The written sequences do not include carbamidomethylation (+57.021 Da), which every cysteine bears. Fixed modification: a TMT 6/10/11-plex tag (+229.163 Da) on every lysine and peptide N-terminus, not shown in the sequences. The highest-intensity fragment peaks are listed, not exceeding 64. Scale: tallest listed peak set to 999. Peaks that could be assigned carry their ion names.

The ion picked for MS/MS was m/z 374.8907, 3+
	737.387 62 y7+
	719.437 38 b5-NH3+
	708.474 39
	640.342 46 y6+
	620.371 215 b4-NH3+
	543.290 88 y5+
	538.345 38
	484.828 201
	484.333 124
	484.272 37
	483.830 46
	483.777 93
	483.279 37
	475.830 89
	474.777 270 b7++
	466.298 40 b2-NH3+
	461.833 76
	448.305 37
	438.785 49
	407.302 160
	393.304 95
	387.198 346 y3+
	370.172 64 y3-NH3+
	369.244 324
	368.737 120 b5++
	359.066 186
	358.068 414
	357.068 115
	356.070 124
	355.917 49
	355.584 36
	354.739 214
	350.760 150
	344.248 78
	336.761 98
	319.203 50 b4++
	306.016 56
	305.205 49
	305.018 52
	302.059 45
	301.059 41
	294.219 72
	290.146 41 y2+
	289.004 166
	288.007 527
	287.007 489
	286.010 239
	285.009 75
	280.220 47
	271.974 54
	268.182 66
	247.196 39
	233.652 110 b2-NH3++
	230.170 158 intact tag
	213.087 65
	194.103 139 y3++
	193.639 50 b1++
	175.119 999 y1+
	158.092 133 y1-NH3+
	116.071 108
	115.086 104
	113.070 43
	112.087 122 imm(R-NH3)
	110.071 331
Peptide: RPPGVPDR
Certainty: secure, 99%
Molecular formula: C46[13C]4H84N15[15N]O13
Mass error: -0.5 ppm
Bond coverage: 7 of 7
Measured neutral mass: 1121.650 Da
Order not fixed by the main ion series: none

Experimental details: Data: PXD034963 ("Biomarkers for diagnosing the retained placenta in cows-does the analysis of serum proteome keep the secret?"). Sample: Bos taurus. Proteins were subjected to digestion with trypsin. For these measurements the instrument was Q Exactive.